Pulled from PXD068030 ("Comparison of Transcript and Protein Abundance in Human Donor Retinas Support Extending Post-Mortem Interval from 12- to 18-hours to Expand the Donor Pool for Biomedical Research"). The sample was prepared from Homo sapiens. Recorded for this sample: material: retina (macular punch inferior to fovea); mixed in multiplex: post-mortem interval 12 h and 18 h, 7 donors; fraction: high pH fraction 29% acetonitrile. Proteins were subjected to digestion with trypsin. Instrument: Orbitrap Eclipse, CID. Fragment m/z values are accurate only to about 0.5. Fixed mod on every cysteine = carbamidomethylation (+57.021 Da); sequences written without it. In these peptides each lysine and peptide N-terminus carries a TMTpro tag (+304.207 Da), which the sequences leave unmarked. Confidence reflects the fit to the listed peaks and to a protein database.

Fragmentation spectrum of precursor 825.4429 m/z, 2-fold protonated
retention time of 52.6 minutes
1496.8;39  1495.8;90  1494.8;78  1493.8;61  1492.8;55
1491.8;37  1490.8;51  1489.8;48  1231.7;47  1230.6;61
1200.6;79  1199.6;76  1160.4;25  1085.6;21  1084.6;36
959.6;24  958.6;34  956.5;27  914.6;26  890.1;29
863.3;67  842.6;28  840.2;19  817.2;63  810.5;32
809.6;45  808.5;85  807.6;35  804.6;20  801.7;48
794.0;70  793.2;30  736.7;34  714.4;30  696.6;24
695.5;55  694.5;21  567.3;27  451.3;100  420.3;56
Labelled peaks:
* 420.3 = b1
* 451.3 = y1
* 567.3 = b2
* 694.5 = y3
* 714.4 = b3
* 808.5 = y4
* 809.6 = y4 isotope
* 842.6 = b4
* 956.5 = b5
* 1084.6 = b6
* 1085.6 = b6 isotope
* 1199.6 = b7
* 1230.6 = y7
* 1231.7 = y7 isotope
Top hit: DFFQNQDK (99%)
Modifications: only the fixed ones; Formula: C62[13C]14H114N14[15N]4O22; Precursor error: +0.4 ppm; Matched intensity: 36%; Bond coverage: 7 of 7; Taxon: Homo sapiens; Observed mass: 1648.871 Da; Order not shown by the fragments: none